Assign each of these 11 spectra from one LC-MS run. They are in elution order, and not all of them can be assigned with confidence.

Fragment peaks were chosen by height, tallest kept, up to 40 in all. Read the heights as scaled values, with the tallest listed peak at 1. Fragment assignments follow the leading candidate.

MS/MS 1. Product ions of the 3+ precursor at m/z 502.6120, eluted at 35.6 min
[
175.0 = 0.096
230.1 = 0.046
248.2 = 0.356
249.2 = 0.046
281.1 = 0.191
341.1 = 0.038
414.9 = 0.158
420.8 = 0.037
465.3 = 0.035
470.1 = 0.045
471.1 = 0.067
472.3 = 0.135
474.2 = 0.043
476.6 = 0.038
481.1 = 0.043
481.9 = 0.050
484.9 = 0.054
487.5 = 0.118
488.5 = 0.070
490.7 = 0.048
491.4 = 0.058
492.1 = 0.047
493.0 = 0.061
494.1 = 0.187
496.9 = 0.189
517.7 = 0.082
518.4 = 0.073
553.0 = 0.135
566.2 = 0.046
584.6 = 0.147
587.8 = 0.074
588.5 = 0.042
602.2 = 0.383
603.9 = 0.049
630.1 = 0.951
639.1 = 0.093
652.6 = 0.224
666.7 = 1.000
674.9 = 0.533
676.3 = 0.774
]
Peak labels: nothing assigned
Proposed peptides: no peptide assigned

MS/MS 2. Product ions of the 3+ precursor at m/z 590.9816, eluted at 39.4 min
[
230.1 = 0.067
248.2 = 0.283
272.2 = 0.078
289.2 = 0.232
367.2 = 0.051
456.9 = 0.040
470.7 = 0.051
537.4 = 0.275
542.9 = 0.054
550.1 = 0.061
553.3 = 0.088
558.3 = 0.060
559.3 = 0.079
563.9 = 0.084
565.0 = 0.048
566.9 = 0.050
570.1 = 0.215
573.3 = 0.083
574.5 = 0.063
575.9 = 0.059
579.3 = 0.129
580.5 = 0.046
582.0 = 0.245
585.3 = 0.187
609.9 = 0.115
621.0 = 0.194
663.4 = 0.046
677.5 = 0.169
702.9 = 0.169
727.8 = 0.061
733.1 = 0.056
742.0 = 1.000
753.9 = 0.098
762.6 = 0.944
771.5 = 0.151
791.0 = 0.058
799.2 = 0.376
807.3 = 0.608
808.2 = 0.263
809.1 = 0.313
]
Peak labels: nothing assigned
Proposed peptides: none found

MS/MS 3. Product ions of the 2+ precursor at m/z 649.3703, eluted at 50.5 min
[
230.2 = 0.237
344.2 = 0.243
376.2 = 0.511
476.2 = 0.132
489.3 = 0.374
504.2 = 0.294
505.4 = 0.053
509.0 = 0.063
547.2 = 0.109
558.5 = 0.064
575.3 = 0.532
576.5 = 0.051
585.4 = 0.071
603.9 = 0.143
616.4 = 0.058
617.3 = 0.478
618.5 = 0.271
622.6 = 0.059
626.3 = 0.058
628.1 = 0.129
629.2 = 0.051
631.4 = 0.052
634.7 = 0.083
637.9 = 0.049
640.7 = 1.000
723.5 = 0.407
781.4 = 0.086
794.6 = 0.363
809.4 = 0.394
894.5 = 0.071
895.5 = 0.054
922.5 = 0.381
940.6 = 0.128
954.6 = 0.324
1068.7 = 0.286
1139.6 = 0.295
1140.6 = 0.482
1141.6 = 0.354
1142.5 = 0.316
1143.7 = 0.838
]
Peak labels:
376.2  y1 +K(+229.16)
489.3  y2 +L
723.5  y4 +AY
794.6  y5 +A
954.6  y6 +C(+57.02)
344.2  b1 +(+229.16)-N
504.2  b2 +C(+57.02)
575.3  b3 +A
809.4  b5 +AY
922.5  b6 +L
476.2  a2
547.2  a3
781.4  a5
894.5  a6
640.7  parent-H2O++
505.4  b2 M+1
576.5  b3 M+1
Proposed peptides:
1. (+229.16)-NC(+57.02)AAYLK(+229.16) (70%)

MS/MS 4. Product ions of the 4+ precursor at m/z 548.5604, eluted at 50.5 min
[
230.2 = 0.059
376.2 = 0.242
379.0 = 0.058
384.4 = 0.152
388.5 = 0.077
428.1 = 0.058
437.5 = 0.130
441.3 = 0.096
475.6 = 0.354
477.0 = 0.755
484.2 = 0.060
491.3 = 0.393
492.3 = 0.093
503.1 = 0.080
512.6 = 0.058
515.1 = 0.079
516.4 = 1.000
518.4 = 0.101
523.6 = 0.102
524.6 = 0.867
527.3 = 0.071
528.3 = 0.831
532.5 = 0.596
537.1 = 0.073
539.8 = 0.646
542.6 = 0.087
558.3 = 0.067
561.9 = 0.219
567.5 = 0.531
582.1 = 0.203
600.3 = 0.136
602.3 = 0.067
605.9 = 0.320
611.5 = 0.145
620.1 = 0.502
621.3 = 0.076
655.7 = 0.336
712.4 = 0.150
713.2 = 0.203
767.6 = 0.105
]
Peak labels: nothing assigned
Proposed peptides: no confident match

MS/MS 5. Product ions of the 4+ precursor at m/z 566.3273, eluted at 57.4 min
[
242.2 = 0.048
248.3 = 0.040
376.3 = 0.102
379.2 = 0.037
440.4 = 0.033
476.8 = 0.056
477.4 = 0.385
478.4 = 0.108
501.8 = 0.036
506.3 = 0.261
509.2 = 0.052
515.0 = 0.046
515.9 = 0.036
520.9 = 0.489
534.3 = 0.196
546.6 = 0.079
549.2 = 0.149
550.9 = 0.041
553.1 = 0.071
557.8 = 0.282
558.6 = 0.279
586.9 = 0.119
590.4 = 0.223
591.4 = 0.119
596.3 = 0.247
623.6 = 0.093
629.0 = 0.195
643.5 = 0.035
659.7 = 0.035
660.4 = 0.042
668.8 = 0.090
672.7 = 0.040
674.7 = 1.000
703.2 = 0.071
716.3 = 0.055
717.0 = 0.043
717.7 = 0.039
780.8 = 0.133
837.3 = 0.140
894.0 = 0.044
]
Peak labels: nothing assigned
Proposed peptides: not identified

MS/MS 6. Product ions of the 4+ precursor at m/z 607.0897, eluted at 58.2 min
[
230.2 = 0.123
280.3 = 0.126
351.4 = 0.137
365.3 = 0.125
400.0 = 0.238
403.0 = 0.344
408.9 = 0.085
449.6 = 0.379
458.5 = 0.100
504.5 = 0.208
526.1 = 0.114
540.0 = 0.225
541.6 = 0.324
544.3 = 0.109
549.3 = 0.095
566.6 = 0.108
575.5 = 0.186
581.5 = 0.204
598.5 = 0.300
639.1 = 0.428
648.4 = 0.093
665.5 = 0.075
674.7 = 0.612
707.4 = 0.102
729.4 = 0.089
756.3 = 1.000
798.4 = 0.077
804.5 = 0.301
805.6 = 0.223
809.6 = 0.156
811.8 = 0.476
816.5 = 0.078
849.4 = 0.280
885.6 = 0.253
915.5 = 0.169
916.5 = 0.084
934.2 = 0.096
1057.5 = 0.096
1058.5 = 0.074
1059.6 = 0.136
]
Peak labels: nothing assigned
Proposed peptides: none found

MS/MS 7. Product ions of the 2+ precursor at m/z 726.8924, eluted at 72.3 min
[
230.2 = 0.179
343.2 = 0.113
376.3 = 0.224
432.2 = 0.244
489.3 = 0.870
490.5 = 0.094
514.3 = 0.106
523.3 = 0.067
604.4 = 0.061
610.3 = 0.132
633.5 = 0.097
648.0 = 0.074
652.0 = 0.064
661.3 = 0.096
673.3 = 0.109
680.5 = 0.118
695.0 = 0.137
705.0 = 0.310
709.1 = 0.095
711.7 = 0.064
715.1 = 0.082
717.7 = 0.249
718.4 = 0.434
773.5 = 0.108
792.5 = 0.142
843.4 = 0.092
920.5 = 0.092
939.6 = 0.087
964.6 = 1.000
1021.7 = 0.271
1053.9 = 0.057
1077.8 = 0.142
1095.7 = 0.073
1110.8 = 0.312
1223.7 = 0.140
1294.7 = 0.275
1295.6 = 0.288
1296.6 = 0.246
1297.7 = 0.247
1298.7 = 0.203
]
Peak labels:
489.3  y2 +LK(+229.16)
964.6  b7
1077.8  b8 +L
376.3  y1 or a2
490.5  y2 M+1
Proposed peptides:
1. (+229.16)-SSAENMDLK(+229.16) (45%)

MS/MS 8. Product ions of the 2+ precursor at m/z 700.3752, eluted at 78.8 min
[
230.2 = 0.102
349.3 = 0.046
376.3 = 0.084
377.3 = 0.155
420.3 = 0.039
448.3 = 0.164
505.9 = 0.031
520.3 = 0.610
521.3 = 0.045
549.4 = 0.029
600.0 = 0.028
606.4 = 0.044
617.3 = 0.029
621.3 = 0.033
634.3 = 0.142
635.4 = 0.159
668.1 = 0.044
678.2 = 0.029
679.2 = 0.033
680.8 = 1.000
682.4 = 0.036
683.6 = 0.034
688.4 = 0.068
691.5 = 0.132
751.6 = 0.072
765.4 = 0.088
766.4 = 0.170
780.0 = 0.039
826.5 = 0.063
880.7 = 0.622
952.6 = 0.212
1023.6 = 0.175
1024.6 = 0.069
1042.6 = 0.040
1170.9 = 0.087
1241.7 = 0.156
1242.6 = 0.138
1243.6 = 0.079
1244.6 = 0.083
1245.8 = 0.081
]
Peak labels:
376.3  y1 +K(+229.16)
520.3  y3 +GS
635.4  y4 +D
766.4  y5 +M
952.6  y6 +W
1023.6  y7 +A
377.3  b1 +(+229.16)-F
448.3  b2 +A
634.3  b3 +W
765.4  b4 +M
349.3  a1
420.3  a2
606.4  a3
691.5  parent-H2O++
521.3  y3 M+1
Proposed peptides:
1. (+229.16)-FAWMDGSK(+229.16) (99%)

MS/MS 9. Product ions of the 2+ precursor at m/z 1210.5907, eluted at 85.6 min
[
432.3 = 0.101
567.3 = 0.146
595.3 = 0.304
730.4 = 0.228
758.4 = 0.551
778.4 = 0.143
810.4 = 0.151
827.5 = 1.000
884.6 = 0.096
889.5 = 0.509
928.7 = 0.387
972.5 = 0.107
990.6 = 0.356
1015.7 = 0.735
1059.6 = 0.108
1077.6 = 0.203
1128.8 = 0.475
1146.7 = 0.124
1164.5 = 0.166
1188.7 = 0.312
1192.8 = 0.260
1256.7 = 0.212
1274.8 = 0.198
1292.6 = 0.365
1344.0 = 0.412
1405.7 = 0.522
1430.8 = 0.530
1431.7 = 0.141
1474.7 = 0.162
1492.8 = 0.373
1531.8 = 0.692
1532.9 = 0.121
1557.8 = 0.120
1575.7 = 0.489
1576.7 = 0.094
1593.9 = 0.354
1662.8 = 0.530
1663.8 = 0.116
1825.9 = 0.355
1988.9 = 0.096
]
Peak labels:
827.5  y6
928.7  y7 +T
1015.7  y8 +S
1128.8  y9 +L
1256.7  y10 +Q
1344.0  y11 +S
1430.8  y12 +S
1531.8  y13 +T
1662.8  y14 +M
1825.9  y15 +Y
1988.9  y16 +Y
432.3  b2 +(+229.16)-DS
595.3  b3 +Y
758.4  b4 +Y
889.5  b5 +M
990.6  b6 +T
1077.6  b7 +S
1164.5  b8 +S
1292.6  b9 +Q
1405.7  b10 +L
1492.8  b11 +S
1593.9  b12 +T
810.4  y6-NH3
972.5  b6-H2O
1059.6  b7-H2O
1146.7  b8-H2O
1474.7  b11-H2O
1575.7  b12-H2O
567.3  a3
730.4  y5 or a4
1431.7  y12 M+1
1532.9  y13 M+1
1576.7  b12-H2O M+1
1663.8  y14 M+1
Proposed peptides:
1. (+229.16)-DSYYMTSSQLSTPLQQWR (99%)

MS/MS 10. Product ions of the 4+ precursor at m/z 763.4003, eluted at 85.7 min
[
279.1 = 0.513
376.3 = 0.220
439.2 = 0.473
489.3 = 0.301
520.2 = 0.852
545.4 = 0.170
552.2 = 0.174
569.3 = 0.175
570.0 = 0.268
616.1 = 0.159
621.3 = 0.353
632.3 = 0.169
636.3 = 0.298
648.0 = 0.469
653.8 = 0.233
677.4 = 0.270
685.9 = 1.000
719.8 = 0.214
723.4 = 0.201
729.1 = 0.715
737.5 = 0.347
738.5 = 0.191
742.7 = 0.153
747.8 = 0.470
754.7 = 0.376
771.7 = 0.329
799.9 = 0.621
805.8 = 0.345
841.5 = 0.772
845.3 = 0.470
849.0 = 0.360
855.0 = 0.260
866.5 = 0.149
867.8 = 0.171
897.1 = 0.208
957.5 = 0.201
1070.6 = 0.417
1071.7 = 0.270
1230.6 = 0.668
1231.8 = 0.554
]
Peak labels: nothing assigned
Proposed peptides: not identified

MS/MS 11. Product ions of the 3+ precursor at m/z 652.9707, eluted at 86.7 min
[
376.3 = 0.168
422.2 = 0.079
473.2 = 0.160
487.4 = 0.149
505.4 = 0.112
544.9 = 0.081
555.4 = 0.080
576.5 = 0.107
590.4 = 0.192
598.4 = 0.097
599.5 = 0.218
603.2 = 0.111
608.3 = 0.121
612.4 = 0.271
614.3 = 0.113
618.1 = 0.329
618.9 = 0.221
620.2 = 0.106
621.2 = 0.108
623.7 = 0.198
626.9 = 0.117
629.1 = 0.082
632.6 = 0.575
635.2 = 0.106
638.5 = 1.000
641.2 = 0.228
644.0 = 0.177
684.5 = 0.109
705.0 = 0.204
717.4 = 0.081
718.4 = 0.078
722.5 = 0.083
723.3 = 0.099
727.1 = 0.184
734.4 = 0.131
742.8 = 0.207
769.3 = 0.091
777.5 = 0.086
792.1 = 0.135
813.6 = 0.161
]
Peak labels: nothing assigned
Proposed peptides: no peptide assigned

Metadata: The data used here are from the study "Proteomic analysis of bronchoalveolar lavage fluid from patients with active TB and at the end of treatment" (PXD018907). Material from Homo sapiens was analysed. BALF supernatant filtered, concentrated, albumin/IgG depleted, acetone precipitated, FASP trypsin digestion, TMT 10-plex labelling, pooled, C18 StageTip high-pH fractionation (10 fractions); nanoLC C18, Orbitrap Fusion Lumos, positive DDA SPS-MS3. Experimental condition: material: bronchoalveolar lavage fluid supernatant; mixed groups: active TB pretreatment and end of treatment in one TMT set; extract: albumin and IgG depleted, C18 StageTip fractionated peptides; fraction: fraction 6. Protease for the digest: trypsin. Instrument: Orbitrap Fusion Lumos; fragmentation: CID. Fragment m/z values are accurate only to about 0.5.